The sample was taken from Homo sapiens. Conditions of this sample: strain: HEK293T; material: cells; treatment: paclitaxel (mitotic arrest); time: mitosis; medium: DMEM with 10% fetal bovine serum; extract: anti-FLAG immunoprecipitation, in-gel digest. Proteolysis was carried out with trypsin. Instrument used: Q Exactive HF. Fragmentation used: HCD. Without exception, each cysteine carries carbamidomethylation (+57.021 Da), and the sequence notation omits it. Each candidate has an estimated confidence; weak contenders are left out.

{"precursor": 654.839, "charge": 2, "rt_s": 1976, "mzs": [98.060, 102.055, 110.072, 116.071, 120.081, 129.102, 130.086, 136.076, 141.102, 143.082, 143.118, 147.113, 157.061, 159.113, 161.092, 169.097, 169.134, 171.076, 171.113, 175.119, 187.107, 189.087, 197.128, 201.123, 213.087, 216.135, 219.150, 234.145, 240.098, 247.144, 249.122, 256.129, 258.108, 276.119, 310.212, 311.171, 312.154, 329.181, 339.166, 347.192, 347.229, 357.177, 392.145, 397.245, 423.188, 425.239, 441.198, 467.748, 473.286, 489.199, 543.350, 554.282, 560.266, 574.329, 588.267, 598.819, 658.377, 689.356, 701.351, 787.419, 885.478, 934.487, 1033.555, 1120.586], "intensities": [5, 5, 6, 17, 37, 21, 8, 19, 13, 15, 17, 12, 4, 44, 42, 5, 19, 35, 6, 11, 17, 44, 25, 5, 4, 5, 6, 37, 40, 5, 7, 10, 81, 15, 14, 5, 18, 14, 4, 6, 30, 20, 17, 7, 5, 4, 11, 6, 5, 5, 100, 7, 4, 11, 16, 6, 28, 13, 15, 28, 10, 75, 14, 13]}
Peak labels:
- 147.113: y1 +K
- 234.145: y2 +S
- 347.229: y3 +I
- 543.350: y5 +PV
- 658.377: y6 +D
- 787.419: y7 +E
- 934.487: y8 +F
- 467.748: y8++
- 1033.555: y9 +V
- 1120.586: y10 +S
- 189.087: b2 +TS
- 276.119: b3 +S
- 129.102: y1-H2O
- 130.086: y1-NH3
- 216.135: y2-H2O
- 171.076: b2-H2O
- 258.108: b3-H2O
- 357.177: b4-H2O
- 161.092: a2
- 159.113: internal-SV-CO
- 169.097: internal-SV-H2O
- 169.134: internal-PV-CO
- 187.107: internal-SV
- 197.128: internal-PV
- 201.123: internal-IS
- 213.087: internal-DP
- 219.150: internal-VF-CO
- 247.144: internal-VF
- 310.212: internal-PVI
- 312.154: internal-DPV
- 392.145: internal-FED
- 397.245: internal-PVIS
- 425.239: internal-DPVI
- 441.198: internal-EDPV
- 489.199: internal-FEDP
- 102.055: imm(E)
- 120.081: imm(F)
Proposed peptide: TSSVFEDPVISK
Est. probability: 0.99
PTMs: none
Formula: C58H93N13O21
Theoretical neutral mass: 1307.6609 Da
Bond coverage: 9 of 11
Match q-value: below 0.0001
Protein: Small ribosomal subunit protein uS7m (MRPS7, Q9Y2R9)
Organism: Homo sapiens
Neutral mass: 1307.663 Da